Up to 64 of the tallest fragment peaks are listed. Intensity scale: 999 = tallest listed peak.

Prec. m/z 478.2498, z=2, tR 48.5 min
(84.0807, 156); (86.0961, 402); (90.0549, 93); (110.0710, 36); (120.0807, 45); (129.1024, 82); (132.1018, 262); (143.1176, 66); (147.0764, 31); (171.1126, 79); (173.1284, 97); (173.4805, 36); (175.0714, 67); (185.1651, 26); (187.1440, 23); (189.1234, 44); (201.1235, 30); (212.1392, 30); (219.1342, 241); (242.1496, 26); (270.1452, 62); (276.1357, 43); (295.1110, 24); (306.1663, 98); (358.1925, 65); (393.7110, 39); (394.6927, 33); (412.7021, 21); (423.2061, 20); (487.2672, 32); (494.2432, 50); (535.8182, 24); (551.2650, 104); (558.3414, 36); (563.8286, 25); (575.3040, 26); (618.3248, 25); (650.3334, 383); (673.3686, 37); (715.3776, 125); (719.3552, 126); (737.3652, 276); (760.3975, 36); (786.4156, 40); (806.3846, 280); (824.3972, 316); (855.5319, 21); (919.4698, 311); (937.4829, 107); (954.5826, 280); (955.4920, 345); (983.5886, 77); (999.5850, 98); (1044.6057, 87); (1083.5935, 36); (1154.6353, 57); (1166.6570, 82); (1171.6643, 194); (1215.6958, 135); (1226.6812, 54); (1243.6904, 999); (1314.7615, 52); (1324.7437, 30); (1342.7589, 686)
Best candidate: KM(ox)FAGVSSI
Certainty: high
Modified residues: oxidation on M2
Calculated monoisotopic mass: 954.4845 Da
Share of listed intensity explained: 42%
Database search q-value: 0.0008
Protein's organism: Homo sapiens
Order not fixed by the main ion series: K1-M2
Fragment assignments: 86.0961 = imm. L/I, 650.3334 = b_6, 955.4920 = p, 824.3972 = b_8, 806.3846 = b_8-H2O, 737.3652 = b_7, 132.1018 = y_1, 219.1342 = y_2, 84.0807 = imm. K-NH3, 719.3552 = b_7-H2O, 551.2650 = b_5, 306.1663 = y_3, 494.2432 = b_4, 120.0807 = imm. F, 276.1357 = b_2, 673.3686 = b_7-CH4SO, 760.3975 = b_8-CH4SO, 487.2672 = b_5-CH4SO, 212.1392 = b_2-CH4SO, 201.1235 = y_2-H2O, 412.7021 = b_8^2, 423.2061 = b_3

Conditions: The sample was prepared from Homo sapiens. The peptides went into the measurement without being digested by a protease. Mass spectrometer: Orbitrap Fusion.